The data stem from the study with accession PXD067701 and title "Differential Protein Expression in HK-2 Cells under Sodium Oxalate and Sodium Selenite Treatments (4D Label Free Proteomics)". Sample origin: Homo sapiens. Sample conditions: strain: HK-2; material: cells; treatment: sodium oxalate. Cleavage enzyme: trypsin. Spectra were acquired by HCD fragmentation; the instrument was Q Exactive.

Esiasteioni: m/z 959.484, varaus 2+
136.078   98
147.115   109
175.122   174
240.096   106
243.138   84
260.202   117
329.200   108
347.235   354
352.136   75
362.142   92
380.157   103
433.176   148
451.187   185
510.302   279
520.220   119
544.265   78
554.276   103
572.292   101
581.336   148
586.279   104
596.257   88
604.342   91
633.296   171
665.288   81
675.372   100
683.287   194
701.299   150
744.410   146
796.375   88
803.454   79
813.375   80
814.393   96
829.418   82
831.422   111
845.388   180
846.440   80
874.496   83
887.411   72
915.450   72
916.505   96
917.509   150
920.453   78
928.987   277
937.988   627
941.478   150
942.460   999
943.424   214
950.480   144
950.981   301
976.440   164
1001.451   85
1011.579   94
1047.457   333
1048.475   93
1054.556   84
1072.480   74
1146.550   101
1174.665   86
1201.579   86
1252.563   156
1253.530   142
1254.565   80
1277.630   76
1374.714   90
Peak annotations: 147.115 y1 +K; 260.202 y2 +L; 604.342 y5 +SEQ; 675.372 y6 +A; 917.509 y8 +AK[+43.0058]; 1054.556 y9 +H; 701.299 b8; 1001.451 b10 +YH; 1072.480 b11 +A; 829.418 y15-17^2+; 683.287 b8-18; 950.480 parent-18^2+; 950.981 parent-17^2+; 136.078 immonium Y
Best match: EGGGSLAEYHAK[+43.0058]ASEQLK [20%] / [+43.0058]-EGGGSLAEYHAKASEQLK [15%] / none of these [65%]
The doubt is over which residue is modified.
Observed mass: 1916.953 Da